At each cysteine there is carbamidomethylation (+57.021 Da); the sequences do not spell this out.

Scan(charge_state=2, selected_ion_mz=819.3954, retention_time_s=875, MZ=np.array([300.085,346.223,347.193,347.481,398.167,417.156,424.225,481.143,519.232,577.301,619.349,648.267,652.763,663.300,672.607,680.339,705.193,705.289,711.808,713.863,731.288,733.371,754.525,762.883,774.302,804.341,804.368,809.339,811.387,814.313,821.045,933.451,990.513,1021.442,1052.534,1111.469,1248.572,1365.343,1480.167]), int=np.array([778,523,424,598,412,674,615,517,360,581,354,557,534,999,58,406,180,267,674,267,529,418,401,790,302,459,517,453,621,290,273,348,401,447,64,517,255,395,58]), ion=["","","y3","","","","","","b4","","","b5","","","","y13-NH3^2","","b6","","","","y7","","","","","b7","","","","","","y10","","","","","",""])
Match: TCKEEGVTDSALEAK - 0.99
Elemental formula: C66H112N18O28S | Calculated monoisotopic mass: 1636.7614 Da | Mass error: +9.0 ppm | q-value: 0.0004 | Measured neutral mass: 1636.776 Da | Residues the ladder does not order: T1-E4, D9-L12, E13-K15

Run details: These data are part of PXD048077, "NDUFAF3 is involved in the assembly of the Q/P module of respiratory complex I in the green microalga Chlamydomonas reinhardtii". The sample was taken from Chlamydomonas reinhardtii. The study asks how mitochondrial complex I, including the ferredoxin bridge and carbonic anhydrase domain, is assembled in Chlamydomonas reinhardtii, focusing on the assembly factor NDUFAF3. Mitochondria from a strain with C-terminally 3xFLAG-tagged NDUFAF3 were used for anti-FLAG immunoprecipitations, compared with wild-type mitochondria. Protein G immunoprecipitations with or without TYKY antibodies were also run, and interacting proteins were identified by mass spectrometry. Recorded for this sample: material: purified mitochondria; extract: immunoprecipitation eluate. Protease used: trypsin. Instrument: Q Exactive.